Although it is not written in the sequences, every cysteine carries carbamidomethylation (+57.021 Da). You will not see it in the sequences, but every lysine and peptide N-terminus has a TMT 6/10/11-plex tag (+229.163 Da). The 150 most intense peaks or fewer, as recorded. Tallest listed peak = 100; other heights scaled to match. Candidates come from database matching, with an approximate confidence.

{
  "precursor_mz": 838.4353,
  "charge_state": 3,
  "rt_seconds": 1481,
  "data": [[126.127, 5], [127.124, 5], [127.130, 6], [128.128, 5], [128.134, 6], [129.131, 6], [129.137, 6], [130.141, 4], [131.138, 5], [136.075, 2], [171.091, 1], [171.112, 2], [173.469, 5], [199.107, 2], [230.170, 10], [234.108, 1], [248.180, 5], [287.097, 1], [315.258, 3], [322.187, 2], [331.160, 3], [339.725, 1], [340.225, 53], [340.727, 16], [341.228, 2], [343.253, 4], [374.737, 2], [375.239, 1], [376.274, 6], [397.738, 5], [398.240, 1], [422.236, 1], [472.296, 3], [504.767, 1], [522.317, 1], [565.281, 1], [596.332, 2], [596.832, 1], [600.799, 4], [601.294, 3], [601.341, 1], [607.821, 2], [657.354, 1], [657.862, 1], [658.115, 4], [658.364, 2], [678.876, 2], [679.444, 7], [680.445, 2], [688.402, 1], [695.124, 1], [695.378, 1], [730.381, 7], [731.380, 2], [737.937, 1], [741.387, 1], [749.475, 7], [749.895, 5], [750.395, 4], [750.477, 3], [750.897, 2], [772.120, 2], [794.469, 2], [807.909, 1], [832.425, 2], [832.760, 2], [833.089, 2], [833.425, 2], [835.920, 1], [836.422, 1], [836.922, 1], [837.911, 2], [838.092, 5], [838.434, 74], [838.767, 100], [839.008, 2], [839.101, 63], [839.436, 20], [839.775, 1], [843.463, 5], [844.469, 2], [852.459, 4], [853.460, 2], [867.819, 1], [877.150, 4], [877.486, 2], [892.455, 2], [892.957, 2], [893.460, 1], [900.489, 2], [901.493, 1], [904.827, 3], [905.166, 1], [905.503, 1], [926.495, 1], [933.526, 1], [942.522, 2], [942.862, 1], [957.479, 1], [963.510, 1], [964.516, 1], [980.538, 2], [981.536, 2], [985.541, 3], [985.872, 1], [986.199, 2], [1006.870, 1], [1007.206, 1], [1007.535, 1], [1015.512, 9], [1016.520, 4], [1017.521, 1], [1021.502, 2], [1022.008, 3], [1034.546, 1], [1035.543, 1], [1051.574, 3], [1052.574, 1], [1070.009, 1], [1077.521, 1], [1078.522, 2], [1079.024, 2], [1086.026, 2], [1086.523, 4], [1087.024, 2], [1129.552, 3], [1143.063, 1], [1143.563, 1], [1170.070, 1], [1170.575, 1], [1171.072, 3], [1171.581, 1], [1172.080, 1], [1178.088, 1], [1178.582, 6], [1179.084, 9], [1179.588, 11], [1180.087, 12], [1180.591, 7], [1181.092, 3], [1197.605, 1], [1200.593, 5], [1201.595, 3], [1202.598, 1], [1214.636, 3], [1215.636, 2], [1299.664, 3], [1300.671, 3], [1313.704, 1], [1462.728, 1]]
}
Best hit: IEEELGDNAVYAGEN(deam)FRK
Match confidence: 99%
Modified residues: deamidation on N15; Molecular formula: C105[13C]8H175N25[15N]2O37; Calculated mass: 2512.2851 Da; Share of listed intensity explained: 76%; Cleavages seen: 15 of 17; Source protein: Enolase (CTHT_0067300, G0SGR6); Position in protein: 417-434; Organism: Chaetomium thermophilum; Observed mass: 2512.284 Da; Order taken from the database: G13-E14, F16-R17
Marked peaks: tag reporter at 126.13 | tag reporter at 127.12 | tag reporter at 127.13 | tag reporter at 128.13 | tag reporter at 128.13 | tag reporter at 129.13 | tag reporter at 129.14 | tag reporter at 130.14 | tag reporter at 131.14 | Y immonium at 136.08 | internal-LG at 171.11 | intact tag at 230.17 | internal-GDN at 287.10 | a1+ at 315.26 | y3++ at 340.23 | y3++ M+1 at 340.73 | y3++ M+2 at 341.23 | b1+ at 343.25 | y1+ at 376.27 | y4++ at 397.74 | y4++ M+1 at 398.24 | b2+ at 472.30 | b3+ at 601.34 | y8++ at 607.82 | y9++ at 657.35 | y3+ at 679.44 | y3+ M+1 at 680.45 | b4+ at 730.38 | b4+ M+1 at 731.38 | y11-NH3++ at 741.39 | y11++ at 749.90 | y11++ M+1 at 750.40 | y11++ M+2 at 750.90 | y4+ at 794.47 | p-H2O+++ at 832.43 | p-H2O+++ M+1 at 832.76 | p-H2O+++ M+2 at 833.09 | p-H2O+++ M+3 at 833.43 | y13++ at 835.92 | y13++ M+1 at 836.42 | y13++ M+2 at 836.92 | p+++ at 838.43 | p+++ M+1 at 838.77 | p+++ M+2 at 839.10 | p+++ M+3 at 839.44 | b5+ at 843.46 | b5+ M+1 at 844.47 | y14++ at 892.46 | y14++ M+1 at 892.96 | y14++ M+2 at 893.46 | b6+ at 900.49 | b6+ M+1 at 901.49 | y6-NH3+ at 963.51 | y6-NH3+ M+1 at 964.52 | y6+ at 980.54 | y6+ M+1 at 981.54 | b7+ at 1015.51 | b7+ M+1 at 1016.52 | b7+ M+2 at 1017.52 | y16++ at 1021.50 | y16++ M+1 at 1022.01 | y7-NH3+ at 1034.55 | y7-NH3+ M+1 at 1035.54 | y7+ at 1051.57 | y7+ M+1 at 1052.57 | y17++ at 1086.03 | y17++ M+1 at 1086.52 | y17++ M+2 at 1087.02 | b8+ at 1129.55 | y8-NH3+ at 1197.61 | b9+ at 1200.59 | b9+ M+1 at 1201.60 | b9+ M+2 at 1202.60 | y8+ at 1214.64 | y8+ M+1 at 1215.64 | b10+ at 1299.66 | b10+ M+1 at 1300.67 | y9+ at 1313.70 | b11+ at 1462.73

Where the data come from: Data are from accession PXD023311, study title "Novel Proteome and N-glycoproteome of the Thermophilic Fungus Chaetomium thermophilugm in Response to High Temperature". Taxonomy: Thermochaetoides thermophila. Recorded for this sample: strain: CGMCC 3.17990; material: mycelium; medium: CCM medium; time: 3 days growth; temperature: 30, 50 and 55 °C mixed in one TMT set; fraction: 5. Digestion enzyme: trypsin. Mass spectrometer Q Exactive Plus, fragmentation HCD.